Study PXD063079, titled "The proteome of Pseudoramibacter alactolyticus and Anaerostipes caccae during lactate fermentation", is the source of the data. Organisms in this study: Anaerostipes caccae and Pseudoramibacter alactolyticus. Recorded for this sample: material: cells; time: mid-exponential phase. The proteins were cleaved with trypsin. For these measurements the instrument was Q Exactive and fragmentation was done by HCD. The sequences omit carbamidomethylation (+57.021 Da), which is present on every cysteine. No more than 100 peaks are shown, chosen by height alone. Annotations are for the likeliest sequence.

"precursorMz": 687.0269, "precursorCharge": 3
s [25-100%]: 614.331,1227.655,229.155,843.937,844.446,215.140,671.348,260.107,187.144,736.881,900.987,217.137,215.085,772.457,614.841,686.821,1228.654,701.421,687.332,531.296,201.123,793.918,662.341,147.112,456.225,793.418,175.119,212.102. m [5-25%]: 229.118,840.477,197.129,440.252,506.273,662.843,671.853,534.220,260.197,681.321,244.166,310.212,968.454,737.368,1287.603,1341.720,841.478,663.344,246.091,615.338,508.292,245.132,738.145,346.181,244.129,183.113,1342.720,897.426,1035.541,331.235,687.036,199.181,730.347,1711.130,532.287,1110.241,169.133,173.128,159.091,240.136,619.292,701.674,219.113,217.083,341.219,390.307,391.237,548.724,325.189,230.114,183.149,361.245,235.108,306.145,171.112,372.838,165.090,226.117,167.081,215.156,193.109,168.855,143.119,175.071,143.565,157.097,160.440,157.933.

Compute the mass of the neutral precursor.
Using (m/z − 1.00728) × 3, the mass is 2058.059 Da.

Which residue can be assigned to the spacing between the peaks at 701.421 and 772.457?
Difference 71.036, in line with alanine (A) (residue mass 71.037).

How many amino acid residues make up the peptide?
Peptide length = 20 residues.

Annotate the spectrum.
147.112 = y_1 | 260.197 = y_2 | 331.235 = y_3 | 701.421 = y_7 | 772.457 = y_8 | 508.292 = y_10^2+ | 1227.655 = y_12 | 614.331 = y_12^2+ | 1341.720 = y_13 | 671.348 = y_13^2+ | 736.881 = y_14^2+ | 793.418 = y_15^2+ | 843.937 = y_16^2+ | 260.107 = b_3 | 1287.603 = b_12 | 662.341 = y_13-H2O^2+ | 456.225 = b_5-H2O | 346.181 = internal MLT | 662.843 = y_13-H2O^2+ 13C | 663.344 = y_13-H2O^2+ 13C2 | 671.853 = y_13^2+ 13C | 793.918 = y_15^2+ 13C | 844.446 = y_16^2+ 13C | 1228.654 = y_12 13C | 1342.720 = y_13 13C

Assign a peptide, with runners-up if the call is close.
  GAMLTIMNPDDKAGLEAALK - secure

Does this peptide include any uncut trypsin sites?
1 missed: after K12.

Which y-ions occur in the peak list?
y1, y2, y3, y7, y8, y10, y12, y13, y14, y15 and y16.

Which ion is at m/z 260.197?
m/z 260.197 is assigned as y_2, that is, the last 2 residues (LK), charge 1+.

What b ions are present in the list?
b3 and b12.